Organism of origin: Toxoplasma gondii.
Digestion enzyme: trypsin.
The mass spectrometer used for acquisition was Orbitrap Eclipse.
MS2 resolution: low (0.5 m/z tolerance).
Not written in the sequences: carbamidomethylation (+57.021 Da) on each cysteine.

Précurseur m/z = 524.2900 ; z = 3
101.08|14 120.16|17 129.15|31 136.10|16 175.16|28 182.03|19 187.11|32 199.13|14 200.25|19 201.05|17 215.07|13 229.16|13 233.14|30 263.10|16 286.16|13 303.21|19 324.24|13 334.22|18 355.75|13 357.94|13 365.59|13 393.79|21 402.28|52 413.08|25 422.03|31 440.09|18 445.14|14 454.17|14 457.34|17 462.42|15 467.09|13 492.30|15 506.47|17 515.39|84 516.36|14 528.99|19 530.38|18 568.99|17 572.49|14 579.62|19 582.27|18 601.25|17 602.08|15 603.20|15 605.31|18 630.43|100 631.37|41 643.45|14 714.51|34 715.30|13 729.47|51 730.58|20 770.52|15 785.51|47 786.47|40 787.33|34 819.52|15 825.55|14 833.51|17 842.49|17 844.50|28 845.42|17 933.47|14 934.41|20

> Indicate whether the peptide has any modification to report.
Modifications to report: none.

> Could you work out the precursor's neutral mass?
From (m/z − 1.00728) × 3 we get 1569.848 Da.

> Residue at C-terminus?
Arginine, symbol R.

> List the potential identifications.
KKDINQDVDLVQR (0.99)

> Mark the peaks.
a1 at 101.08; b2^2 at 129.15; y1 at 175.16; b3^2 at 187.11; a2 at 229.16; y2-NH3 at 286.16; y2 at 303.21; y6^2 at 365.59; y3 at 402.28; b7^2 at 422.03; a4 at 457.34; b8-H2O^2 at 462.42; y4 at 515.39; y4 iso1 at 516.36; b9^2 at 528.99; y5 at 630.43; y5 iso1 at 631.37; y6 at 729.47; y6 iso1 at 730.58; b7 at 842.49; y7 at 844.50; y7 iso1 at 845.42

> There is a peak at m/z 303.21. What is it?
Ion: y2. m/z: 303.21. Corresponds to the last 2 residues (QR), charge 1+.

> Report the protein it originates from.
Uncharacterized protein (TGME49_232560, S8GK29), residues 729 to 741.

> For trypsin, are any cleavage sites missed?
2 left uncut: after K1 and K2.